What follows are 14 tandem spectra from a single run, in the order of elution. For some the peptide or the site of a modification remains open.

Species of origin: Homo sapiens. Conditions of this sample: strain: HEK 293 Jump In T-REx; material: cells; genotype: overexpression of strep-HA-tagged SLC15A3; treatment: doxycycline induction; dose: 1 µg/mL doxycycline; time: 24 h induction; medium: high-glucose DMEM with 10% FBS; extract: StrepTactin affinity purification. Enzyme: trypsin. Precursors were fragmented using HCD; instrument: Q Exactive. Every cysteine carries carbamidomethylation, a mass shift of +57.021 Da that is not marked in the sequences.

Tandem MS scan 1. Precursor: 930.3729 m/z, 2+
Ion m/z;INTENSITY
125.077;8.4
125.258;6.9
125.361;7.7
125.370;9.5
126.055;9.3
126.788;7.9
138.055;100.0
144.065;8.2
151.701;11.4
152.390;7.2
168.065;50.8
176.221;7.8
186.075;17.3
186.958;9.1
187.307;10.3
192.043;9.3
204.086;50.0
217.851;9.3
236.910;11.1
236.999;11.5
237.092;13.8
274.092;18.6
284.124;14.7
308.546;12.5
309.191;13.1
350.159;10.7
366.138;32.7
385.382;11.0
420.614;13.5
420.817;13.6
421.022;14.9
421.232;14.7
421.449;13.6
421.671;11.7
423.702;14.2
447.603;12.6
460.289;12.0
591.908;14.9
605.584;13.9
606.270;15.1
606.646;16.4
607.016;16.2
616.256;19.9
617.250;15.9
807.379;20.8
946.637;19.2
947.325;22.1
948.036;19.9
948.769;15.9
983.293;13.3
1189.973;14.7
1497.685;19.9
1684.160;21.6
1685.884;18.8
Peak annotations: none made
Interpretation: no reliable match
Precursor neutral mass: 1858.731 Da

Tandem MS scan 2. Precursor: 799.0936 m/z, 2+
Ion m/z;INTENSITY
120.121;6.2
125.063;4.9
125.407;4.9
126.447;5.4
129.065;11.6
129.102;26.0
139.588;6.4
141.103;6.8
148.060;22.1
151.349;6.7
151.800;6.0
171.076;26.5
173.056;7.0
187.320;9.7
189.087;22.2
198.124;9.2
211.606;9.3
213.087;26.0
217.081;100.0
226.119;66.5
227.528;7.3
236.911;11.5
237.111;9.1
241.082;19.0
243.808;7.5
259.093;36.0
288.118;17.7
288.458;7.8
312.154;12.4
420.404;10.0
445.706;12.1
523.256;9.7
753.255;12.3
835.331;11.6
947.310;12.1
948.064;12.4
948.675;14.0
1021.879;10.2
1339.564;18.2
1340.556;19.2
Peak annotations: none made
Interpretation: not identified
Precursor neutral mass: 1596.173 Da

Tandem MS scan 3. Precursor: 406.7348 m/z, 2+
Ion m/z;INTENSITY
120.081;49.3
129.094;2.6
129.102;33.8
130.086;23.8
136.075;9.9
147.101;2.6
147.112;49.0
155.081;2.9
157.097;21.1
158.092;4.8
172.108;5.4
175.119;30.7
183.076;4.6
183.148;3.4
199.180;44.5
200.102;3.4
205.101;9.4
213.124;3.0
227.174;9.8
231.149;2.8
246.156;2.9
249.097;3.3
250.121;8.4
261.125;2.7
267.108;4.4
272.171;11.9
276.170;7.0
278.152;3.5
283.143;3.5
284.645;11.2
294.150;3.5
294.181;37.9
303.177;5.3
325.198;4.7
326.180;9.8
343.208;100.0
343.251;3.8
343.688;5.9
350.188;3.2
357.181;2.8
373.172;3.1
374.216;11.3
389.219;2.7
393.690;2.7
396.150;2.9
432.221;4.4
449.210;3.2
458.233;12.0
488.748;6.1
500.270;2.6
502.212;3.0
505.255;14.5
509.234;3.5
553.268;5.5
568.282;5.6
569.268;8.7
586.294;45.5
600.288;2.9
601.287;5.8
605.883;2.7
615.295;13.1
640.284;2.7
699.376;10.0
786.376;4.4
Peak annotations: 175.119 y1; 246.156 y2; 343.208 y3; 458.233 y4; 586.294 y5; 699.376 y6; 350.188 y6++; 227.174 b2; 158.092 y1-NH3; 325.198 y3-H2O; 326.180 y3-NH3; 568.282 y5-H2O; 569.268 y5-NH3; 284.645 y5-H2O++; 199.180 a2
Interpretation: LLQDPAR
Match confidence: almost certain, 98%
Elemental formula: C35H61N11O11 | Explained intensity: 41% | Precursor neutral mass: 811.455 Da | Residues whose order the peaks leave open: none

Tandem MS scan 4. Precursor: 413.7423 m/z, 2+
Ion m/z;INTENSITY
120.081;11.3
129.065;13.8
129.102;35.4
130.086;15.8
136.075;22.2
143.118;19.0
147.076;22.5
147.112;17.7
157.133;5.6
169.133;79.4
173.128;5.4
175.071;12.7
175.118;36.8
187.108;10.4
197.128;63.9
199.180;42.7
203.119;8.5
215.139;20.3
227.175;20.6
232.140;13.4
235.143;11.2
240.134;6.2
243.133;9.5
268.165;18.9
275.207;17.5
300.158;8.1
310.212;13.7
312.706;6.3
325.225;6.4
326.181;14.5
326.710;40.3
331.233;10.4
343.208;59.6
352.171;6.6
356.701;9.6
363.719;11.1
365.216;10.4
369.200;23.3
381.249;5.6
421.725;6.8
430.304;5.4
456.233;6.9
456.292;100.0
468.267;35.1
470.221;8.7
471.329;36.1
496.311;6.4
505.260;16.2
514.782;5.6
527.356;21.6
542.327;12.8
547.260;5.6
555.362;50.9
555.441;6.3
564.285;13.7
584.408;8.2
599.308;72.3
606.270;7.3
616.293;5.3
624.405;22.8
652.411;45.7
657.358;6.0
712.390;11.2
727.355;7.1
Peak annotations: 175.118 y1; 343.208 y3; 456.292 y4; 555.362 y5; 652.411 y6; 326.710 y6++; 175.071 b2; 326.181 y3-NH3; 147.076 a2; 310.212 int. PVL; 381.249 int. VLPA
Interpretation: SSPVLPAR
Match confidence: highly likely, 85%
Other candidates: other - less likely, 15%
Elemental formula: C36H63N11O11 | Explained intensity: 31% | Precursor neutral mass: 825.470 Da | Residues whose order the peaks leave open: P6-A7

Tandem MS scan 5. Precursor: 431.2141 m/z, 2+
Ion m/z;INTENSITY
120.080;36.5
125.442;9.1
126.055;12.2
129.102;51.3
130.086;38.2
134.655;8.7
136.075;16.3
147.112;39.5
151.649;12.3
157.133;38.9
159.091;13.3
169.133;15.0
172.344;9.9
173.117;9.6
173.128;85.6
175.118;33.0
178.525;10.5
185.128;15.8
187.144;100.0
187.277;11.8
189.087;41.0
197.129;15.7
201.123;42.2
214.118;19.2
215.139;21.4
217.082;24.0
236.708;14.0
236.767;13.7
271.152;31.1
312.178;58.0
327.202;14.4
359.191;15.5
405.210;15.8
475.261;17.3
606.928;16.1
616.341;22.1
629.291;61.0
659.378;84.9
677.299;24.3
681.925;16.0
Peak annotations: none made
Interpretation: unknown
Precursor neutral mass: 860.414 Da

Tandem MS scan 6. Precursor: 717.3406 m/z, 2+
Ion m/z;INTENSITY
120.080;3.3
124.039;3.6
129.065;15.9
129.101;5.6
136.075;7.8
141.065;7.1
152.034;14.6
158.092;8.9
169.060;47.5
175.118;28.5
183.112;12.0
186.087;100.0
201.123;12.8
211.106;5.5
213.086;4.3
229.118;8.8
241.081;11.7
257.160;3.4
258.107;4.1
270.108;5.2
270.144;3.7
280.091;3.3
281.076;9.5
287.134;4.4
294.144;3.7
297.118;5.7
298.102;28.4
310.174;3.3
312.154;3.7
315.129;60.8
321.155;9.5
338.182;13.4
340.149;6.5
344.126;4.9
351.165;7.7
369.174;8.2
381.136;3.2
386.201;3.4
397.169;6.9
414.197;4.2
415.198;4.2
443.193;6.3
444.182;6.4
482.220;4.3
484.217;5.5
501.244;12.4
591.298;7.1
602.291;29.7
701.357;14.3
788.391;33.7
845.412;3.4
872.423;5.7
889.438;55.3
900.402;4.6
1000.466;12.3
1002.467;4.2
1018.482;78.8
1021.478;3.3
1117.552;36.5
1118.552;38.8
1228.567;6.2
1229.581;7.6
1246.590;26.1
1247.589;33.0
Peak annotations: none made
Interpretation: not identified
Precursor neutral mass: 1432.667 Da
Part of the spectrum fits: GQEVETSVTYYR (2+), giving 175.118 y1; 186.087 b2; 315.129 b3; 338.182 y2; 414.197 b4; 501.244 y3; 602.291 y4; 701.357 y5; 788.391 y6; 889.438 y7; 1018.482 y8; 1117.552 y9; 1246.590 y10

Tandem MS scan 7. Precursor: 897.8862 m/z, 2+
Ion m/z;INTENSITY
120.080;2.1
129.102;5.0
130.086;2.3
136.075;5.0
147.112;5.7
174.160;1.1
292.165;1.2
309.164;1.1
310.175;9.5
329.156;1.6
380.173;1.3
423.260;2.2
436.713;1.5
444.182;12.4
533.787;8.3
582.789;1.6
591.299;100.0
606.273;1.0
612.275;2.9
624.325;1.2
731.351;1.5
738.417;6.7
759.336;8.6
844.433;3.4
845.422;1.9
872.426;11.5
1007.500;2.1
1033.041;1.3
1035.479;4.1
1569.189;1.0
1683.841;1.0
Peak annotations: none made
Interpretation: no confident match
Precursor neutral mass: 1793.758 Da

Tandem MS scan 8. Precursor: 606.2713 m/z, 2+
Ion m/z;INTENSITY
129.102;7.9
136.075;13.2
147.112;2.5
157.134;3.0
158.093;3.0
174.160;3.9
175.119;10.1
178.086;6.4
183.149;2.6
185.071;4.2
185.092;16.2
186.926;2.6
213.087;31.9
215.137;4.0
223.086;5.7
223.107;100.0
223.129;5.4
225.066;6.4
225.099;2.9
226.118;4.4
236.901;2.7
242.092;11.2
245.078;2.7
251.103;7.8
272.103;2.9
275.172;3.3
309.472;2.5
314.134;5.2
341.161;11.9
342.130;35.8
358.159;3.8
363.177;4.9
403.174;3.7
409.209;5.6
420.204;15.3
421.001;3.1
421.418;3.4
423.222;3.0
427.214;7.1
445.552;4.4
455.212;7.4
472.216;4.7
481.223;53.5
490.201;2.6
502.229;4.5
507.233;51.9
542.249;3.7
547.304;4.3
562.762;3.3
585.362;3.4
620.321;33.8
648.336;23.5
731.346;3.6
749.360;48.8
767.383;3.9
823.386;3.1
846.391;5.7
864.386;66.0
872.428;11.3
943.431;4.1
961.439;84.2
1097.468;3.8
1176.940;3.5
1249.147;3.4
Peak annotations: none made
Interpretation: unidentified
Precursor neutral mass: 1210.528 Da

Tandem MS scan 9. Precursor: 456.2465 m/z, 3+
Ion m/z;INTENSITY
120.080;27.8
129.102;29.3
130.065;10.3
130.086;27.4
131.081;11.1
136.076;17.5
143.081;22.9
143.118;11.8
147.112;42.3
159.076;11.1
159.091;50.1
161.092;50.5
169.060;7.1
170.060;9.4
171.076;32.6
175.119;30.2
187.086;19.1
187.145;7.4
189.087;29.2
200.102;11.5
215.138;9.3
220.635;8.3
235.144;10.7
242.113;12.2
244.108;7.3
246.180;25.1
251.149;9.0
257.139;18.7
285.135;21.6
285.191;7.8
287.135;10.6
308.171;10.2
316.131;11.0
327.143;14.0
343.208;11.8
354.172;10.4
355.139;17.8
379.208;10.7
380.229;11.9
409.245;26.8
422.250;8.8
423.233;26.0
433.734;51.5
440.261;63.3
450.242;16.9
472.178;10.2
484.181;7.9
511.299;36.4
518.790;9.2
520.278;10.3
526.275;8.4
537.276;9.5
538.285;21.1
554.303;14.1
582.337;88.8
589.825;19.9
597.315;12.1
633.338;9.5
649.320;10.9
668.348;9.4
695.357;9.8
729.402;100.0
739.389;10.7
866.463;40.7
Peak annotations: none made
Interpretation: unassigned
Precursor neutral mass: 1365.718 Da

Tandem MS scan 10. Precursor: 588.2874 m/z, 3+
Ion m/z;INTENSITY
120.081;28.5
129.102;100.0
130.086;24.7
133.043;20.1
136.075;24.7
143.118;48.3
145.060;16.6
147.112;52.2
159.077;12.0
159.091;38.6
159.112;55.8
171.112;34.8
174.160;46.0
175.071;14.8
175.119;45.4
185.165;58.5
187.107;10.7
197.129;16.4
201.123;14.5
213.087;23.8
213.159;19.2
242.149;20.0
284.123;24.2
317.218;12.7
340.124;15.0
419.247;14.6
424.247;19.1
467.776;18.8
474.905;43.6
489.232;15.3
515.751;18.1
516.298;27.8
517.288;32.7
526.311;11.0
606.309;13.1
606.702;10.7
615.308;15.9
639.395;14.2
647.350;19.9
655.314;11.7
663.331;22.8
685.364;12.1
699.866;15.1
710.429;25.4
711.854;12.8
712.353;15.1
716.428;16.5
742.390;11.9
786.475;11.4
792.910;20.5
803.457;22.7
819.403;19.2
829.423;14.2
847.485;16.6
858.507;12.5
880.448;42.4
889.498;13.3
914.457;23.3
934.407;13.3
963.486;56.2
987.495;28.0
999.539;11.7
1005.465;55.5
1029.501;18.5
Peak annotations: none made
Interpretation: none found
Precursor neutral mass: 1761.840 Da

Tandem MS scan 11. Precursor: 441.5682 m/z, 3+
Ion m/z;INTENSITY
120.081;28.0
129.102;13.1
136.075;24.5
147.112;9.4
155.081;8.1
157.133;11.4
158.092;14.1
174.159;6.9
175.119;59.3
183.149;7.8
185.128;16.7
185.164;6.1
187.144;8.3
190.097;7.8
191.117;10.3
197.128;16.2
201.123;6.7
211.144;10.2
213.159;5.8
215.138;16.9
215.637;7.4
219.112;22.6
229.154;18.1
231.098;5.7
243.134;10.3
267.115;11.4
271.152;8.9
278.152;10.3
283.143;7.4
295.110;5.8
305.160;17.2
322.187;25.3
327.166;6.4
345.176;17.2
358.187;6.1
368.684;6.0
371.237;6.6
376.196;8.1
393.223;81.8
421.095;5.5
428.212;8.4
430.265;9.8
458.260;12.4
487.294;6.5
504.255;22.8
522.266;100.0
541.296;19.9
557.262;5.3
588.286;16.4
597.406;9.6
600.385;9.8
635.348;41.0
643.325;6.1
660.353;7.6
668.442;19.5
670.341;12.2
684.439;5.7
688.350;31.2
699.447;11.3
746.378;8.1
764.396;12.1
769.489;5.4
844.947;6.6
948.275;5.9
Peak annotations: none made
Interpretation: no reliable match
Precursor neutral mass: 1321.683 Da

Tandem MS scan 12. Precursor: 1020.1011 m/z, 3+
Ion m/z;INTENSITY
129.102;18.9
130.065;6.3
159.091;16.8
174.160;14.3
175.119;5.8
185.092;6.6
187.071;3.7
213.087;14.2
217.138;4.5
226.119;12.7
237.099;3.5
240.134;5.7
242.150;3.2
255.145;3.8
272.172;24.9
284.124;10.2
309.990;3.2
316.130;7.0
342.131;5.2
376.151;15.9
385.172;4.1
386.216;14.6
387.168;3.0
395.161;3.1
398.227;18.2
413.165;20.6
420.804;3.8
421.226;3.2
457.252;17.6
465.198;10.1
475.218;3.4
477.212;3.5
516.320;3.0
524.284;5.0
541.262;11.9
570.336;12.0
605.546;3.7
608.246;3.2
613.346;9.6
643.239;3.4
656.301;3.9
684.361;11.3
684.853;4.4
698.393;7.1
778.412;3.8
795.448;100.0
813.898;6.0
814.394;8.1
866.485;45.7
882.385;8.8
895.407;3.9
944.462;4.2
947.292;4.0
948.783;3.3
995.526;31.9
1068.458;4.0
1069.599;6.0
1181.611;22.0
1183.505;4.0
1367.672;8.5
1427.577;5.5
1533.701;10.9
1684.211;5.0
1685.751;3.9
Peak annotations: none made
Interpretation: no reliable match
Precursor neutral mass: 3057.281 Da

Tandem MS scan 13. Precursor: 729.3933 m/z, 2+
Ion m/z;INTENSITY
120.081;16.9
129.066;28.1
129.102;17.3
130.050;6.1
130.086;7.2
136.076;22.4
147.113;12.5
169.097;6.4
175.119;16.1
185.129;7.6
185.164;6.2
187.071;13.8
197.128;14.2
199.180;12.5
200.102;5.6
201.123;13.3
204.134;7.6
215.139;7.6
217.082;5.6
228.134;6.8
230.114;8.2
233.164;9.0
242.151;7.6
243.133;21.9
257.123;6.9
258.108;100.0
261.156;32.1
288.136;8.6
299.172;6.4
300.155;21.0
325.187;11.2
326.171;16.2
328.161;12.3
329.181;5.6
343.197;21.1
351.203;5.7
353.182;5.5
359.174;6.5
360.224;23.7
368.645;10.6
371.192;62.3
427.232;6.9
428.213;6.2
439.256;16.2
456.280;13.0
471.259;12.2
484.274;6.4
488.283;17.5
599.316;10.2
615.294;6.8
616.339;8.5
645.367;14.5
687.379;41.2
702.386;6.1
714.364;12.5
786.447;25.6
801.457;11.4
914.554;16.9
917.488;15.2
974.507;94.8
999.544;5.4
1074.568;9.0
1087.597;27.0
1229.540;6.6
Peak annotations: none made
Interpretation: no reliable match
Precursor neutral mass: 1456.772 Da

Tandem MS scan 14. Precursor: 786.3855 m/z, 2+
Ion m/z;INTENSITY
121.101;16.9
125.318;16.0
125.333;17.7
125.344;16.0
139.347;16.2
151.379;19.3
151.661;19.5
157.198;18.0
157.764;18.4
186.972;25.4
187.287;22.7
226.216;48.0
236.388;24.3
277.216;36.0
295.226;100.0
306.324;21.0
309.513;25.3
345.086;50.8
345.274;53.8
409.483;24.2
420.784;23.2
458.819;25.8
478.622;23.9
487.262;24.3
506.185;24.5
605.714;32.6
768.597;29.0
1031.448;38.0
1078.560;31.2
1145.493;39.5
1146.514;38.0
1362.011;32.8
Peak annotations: none made
Interpretation: no confident match
Precursor neutral mass: 1570.756 Da